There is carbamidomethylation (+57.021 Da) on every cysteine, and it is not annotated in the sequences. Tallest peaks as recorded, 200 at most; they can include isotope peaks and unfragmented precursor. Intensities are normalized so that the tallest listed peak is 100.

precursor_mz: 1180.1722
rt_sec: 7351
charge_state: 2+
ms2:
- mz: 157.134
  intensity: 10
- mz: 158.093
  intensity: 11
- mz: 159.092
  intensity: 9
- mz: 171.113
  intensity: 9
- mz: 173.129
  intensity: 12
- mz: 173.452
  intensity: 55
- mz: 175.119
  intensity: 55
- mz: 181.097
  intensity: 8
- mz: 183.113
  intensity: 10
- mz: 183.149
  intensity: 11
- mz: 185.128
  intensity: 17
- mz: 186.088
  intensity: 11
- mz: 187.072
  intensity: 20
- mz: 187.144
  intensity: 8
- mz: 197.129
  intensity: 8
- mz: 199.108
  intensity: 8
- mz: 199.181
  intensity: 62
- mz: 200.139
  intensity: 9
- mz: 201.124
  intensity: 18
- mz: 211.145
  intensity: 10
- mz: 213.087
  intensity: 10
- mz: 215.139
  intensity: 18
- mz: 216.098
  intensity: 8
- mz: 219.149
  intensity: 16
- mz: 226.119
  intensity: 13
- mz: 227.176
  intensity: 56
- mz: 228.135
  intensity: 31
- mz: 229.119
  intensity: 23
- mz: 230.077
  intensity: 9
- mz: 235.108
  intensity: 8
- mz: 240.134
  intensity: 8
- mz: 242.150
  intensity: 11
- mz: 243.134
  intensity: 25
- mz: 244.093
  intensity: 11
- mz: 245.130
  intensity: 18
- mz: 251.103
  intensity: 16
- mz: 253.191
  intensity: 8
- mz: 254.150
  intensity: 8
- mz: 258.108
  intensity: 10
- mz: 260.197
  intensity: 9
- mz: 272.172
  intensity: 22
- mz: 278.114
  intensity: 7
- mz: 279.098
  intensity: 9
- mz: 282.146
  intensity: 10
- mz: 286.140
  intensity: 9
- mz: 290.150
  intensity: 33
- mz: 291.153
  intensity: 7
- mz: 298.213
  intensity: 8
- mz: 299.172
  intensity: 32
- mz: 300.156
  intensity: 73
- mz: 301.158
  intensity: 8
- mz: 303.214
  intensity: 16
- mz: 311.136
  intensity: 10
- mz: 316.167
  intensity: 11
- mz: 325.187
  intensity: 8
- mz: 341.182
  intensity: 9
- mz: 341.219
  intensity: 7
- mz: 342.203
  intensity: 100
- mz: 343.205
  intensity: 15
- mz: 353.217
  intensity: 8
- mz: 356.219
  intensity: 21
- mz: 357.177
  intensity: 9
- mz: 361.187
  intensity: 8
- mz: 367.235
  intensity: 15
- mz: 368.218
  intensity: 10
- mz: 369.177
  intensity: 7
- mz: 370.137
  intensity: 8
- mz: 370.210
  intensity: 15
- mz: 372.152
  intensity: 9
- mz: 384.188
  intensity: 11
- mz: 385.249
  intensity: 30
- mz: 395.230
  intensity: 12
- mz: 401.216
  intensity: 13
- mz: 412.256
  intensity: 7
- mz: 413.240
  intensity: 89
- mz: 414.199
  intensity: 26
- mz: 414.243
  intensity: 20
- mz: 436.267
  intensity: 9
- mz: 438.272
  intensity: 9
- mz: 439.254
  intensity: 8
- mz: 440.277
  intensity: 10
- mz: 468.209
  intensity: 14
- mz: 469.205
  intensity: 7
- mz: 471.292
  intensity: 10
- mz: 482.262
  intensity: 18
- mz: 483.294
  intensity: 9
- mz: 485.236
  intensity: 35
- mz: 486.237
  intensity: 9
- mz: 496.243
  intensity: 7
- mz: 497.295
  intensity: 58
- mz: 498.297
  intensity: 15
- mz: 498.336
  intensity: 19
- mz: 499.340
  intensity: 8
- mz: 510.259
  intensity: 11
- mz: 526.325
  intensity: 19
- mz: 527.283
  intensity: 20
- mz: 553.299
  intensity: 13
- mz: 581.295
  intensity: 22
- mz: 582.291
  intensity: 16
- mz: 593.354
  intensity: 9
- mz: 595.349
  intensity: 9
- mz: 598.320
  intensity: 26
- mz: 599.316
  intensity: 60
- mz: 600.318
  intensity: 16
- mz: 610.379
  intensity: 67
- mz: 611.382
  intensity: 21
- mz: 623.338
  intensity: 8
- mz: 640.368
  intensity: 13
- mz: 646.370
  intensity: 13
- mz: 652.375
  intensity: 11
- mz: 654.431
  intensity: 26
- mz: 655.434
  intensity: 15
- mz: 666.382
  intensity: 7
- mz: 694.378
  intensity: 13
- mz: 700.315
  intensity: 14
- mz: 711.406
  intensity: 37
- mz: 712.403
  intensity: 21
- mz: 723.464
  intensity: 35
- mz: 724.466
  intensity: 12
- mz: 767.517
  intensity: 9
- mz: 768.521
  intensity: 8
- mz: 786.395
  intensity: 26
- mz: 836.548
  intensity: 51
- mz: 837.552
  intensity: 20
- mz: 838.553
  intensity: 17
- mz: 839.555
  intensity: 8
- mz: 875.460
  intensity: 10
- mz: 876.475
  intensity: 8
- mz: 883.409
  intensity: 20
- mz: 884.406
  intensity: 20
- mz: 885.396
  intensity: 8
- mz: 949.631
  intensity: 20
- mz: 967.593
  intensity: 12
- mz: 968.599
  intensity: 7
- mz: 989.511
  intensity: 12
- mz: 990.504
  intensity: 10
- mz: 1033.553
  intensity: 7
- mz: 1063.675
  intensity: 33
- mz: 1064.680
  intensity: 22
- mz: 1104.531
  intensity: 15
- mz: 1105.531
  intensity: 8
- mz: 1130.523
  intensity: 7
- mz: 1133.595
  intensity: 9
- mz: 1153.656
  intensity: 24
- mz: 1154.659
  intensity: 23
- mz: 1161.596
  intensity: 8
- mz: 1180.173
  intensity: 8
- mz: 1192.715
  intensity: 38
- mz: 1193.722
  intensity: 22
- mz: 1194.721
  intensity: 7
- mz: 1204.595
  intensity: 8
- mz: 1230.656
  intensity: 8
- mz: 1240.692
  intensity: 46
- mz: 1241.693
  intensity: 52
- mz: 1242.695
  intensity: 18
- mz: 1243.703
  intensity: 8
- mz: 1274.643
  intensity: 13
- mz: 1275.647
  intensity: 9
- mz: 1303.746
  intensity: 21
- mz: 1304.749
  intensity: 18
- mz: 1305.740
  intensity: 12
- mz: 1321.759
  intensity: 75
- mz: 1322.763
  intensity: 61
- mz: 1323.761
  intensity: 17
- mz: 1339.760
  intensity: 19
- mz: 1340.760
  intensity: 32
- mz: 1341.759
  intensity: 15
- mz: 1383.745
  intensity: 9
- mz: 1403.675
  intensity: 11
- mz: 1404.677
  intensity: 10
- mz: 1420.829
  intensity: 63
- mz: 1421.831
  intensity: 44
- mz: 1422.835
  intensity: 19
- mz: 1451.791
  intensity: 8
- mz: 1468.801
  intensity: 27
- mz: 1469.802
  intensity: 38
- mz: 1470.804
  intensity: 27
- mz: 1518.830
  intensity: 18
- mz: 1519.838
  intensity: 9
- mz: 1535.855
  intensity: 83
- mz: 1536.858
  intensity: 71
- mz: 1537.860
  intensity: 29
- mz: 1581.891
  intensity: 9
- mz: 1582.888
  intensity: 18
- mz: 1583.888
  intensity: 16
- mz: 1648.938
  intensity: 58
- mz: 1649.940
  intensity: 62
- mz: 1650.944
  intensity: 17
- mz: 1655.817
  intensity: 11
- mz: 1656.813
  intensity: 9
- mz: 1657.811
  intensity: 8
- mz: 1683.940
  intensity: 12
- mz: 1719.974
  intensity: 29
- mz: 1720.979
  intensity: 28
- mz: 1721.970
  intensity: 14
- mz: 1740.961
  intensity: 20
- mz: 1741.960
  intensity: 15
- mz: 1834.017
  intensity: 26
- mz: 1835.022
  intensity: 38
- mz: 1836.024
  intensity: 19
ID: IIDALNALDVEENILILGHKR
ID confidence: secure, 99%
Not ruled out: none found
PTMs: none
Precursor mass error: +1.2 ppm
Backbone bonds with an ion: 19 of 20
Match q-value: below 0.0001
Protein's organism: Fusobacterium nucleatum
Observed mass: 2358.330 Da
Fragment assignments: 342.203 [b3]; 413.240 [b4]; 1535.855 [y13]; 1321.759 [y11]; 300.156 [int. IDA]; 1536.858 [y13 isotope]; 610.379 [y5]; 1420.829 [y12]; 1649.940 [y14 isotope]; 199.181 [a2]; 1322.763 [y11 isotope]; 497.295 [y4]; 1648.938 [y14]; 227.176 [b2]; 175.119 [y1]; 836.548 [y7]; 1421.831 [y12 isotope]; 1835.022 [y16 isotope]; 1192.715 [y10]; 711.406 [b7]; 723.464 [y6]; 1063.675 [y9]; 299.172 [int. ALN]; 228.135 [int. LN]; 1719.974 [y15]; 1537.860 [y13 2nd isotope]; 1720.979 [y15 isotope]; 414.199 [int. DALN]; 1834.017 [y16]; 229.119 [int. ID]; 1193.722 [y10 isotope]; 1064.680 [y9 isotope]; 712.403 [b7 isotope]; 611.382 [y5 isotope]; 1303.746 [y11-H2O]; 949.631 [y8]; 187.072 [int. DA]; 414.243 [b4 isotope]; 837.552 [y7 isotope]; 1836.024 [y16 2nd isotope]; 526.325 [b5]; 1422.835 [y12 2nd isotope]; 201.124 [int. ID-CO]; 1304.749 [y11-H2O isotope]; 1518.830 [y13-NH3]; 185.128 [int. AL]; 1323.761 [y11 2nd isotope]; 1650.944 [y14 2nd isotope]; 303.214 [y2]; 370.210 [int. ALNA]; 343.205 [b3 isotope]; 498.297 [y4 isotope]; 1721.970 [y15 2nd isotope]; 694.378 [b7-NH3]; 640.368 [b6]; 395.230 [b4-H2O]; 724.466 [y6 isotope]; 158.093 [y1-NH3]; 186.088 [int. NA]; 652.375 [y11-H2O++]; 244.093 [int. EN]; 157.134 [int. AL-CO]; 440.277 [y3]; 1519.838 [y13-NH3 isotope]; 171.113 [int. LG]; 357.177 [int. ENI]; 200.139 [int. LN-CO]; 436.267 [int. LGHK]; 593.354 [y5-NH3]; 216.098 [int. EN-CO]; 301.158 [int. IDA isotope]; 623.338 [b6-NH3]; 1180.173 [p++]; 341.219 [int. NIL]; 412.256 [int. LNAL]; 1194.721 [y10 2nd isotope]
Looks chimeric with: AAFVNDGTIEVSGEEAIGVILPR, charge 2, m/z 1179.12; its peaks: 272.172 [y2]; 290.150 [b3]; 654.431 [y6]; 767.517 [y7]; 838.553 [y8]; 967.593 [y9]; 1153.656 [y11]; 1240.692 [y12]; 1339.760 [y13]; 1468.801 [y14]; 1581.891 [y15]

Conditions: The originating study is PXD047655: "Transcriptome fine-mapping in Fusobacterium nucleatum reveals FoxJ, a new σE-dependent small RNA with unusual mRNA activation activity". Organism(s): Fusobacterium nucleatum subsp. nucleatum ATCC 23726. Peptides were produced with trypsin as the protease. These are HCD spectra acquired on Orbitrap Fusion.